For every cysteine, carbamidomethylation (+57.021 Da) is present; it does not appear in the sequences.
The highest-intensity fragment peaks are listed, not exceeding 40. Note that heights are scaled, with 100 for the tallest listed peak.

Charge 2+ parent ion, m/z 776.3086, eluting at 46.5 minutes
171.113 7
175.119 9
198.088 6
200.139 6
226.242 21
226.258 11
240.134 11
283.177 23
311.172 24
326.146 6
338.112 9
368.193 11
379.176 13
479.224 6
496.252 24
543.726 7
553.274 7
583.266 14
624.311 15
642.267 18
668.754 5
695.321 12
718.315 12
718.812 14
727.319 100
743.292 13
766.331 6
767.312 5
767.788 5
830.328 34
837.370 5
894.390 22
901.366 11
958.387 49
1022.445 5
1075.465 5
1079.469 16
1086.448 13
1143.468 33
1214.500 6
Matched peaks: 175.119 = y1 | 379.176 = y3 | 583.266 = y5 | 743.292 = y6 | 830.328 = y7 | 901.366 = y8 | 958.387 = y9 | 1086.448 = y10 | 543.726 = y10^2 | 1143.468 = y11 | 1214.500 = y12 | 171.113 = b2 | 338.112 = b3 | 766.331 = y7-CH4SO | 837.370 = y8-CH4SO | 894.390 = y9-CH4SO | 1022.445 = y10-CH4SO | 1079.469 = y11-CH4SO | 642.267 = y13-H3PO4^2 | 240.134 = b3-H3PO4 | 311.172 = b4-H3PO4 | 368.193 = b5-H3PO4 | 496.252 = b6-H3PO4 | 553.274 = b7-H3PO4 | 624.311 = b8-H3PO4 | 1075.465 = b12-H3PO4 | 727.319 = p-H3PO4^2 | 767.788 = p-NH3^2
Possible identities:
  GIS(+79.97)AGQGASCGFGM(+15.99)R (0.99)
Mods: phosphorylation on S3 and oxidation on M14; Molecular formula: C58H95N20O24PS2; Precursor mass error: +1.2 ppm; Bonds covered: 11 of 14; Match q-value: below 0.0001; Order not shown by the fragments: G1-I2, G11-F12, G13-M14

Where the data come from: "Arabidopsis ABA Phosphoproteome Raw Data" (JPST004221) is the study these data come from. The sample was prepared from Arabidopsis thaliana. Sample details: strain: Col-0; genotype: wild type; material: shoot; treatment: abscisic acid (ABA); dose: 50 µM; time: 90 min; extract: phosphopeptide enrichment (HAMMOC). Digestion: trypsin. Acquisition: HCD on Q Exactive.